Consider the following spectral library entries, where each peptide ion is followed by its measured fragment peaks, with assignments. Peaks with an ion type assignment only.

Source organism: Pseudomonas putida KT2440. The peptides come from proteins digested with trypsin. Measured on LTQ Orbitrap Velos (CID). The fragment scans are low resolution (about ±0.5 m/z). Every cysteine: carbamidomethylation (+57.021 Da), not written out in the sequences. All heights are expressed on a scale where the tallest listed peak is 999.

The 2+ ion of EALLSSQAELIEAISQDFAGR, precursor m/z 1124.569
450.35 66 y4
565.27 124 y5
693.45 68 y6
780.44 999 y7
781.38 310 y7 M+1
893.48 393 y8
894.50 197 y8 M+1
911.41 105 b9-H2O or y17²⁺
929.47 137 b9
964.42 383 y9
965.48 186 y9 M+1
1042.50 171 b10
1043.57 137 b10 M+1
1075.54 81 y10-H2O
1093.47 831 y10
1094.49 332 y10 M+1
1137.66 103 b11-H2O
1155.67 146 b11
1156.64 77 b11 M+1
1206.71 263 y11
1207.58 155 y11 M+1
1266.67 69 b12-H2O
1284.78 159 b12
1285.83 62 b12 M+1
1319.79 175 y12
1337.79 72 b13-H2O
1355.68 129 b13
1356.73 72 b13 M+1
1448.71 129 y13
1449.78 78 y13 M+1
1450.82 85 b14-H2O
1468.83 236 b14
1469.85 107 b14 M+1
1519.74 132 y14
1520.72 123 y14 M+1
Estimated confidence: confident, 99%